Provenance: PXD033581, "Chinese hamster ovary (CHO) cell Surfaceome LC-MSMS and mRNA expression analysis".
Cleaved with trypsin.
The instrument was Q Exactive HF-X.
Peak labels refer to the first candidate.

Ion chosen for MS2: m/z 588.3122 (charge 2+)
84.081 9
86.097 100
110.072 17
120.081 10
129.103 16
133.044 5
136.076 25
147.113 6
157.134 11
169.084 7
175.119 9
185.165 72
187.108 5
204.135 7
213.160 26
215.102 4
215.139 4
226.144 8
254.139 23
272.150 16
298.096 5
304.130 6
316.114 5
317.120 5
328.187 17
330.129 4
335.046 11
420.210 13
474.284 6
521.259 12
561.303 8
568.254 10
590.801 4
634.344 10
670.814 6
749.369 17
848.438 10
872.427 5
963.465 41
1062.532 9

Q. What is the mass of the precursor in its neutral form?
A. 1174.610 Da, calculated as (m/z − 1.00728) × 2.

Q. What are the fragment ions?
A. 147.113 (y(1)) | 204.135 (y(2)) | 420.210 (y(4)) | 521.259 (y(5)) | 634.344 (y(6)) | 749.369 (y(7)) | 848.438 (y(8)) | 963.465 (y(9)) | 1062.532 (y(10)) | 213.160 (b(2)) | 328.187 (b(3)) | 129.103 (y(1)-H2O) | 187.108 (y(2)-NH3) | 185.165 (a(2)) | 215.102 (VD internal) | 215.139 (LT internal) | 330.129 (DVN[Deamidated] internal) | 84.081 (imm(K-NH3)) | 86.097 (imm(L/I))

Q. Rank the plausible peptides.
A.
- IVDVN[Deamidated]LTSEGK, probability 99%

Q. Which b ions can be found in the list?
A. b2 and b3.

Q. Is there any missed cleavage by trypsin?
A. None.

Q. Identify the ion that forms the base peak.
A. m/z 86.097, ion imm(L/I), the immonium ion of leucine or isoleucine.